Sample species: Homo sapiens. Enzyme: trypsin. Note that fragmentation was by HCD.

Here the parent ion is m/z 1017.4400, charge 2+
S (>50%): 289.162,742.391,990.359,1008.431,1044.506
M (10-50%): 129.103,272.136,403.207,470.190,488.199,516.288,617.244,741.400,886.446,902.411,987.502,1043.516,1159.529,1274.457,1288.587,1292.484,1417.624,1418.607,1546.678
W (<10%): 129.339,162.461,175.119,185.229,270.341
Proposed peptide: DDKEEEEDGTGSPQ(+0.98)LNNR (moderate, 75%); or DDKEEEEDGTGSPQLN(+0.98)NR (very weak, 15%)
Species: Homo sapiens
Neutral mass: 2032.865 Da
Peak identities under the best match: y1 175.119, y2 289.162, y3 403.207, y4 516.288, y6 742.391, y8 886.446, y9 987.502, y10 1044.506, y11 1159.529, y12 1288.587, y13 1417.624, y14 1546.678, y16++ 902.411, b4 488.199, b5 617.244, b8 990.359, b12 1292.484, y2-NH3 272.136, b4-H2O 470.190, b12-H2O 1274.457, precursor-H2O++ 1008.431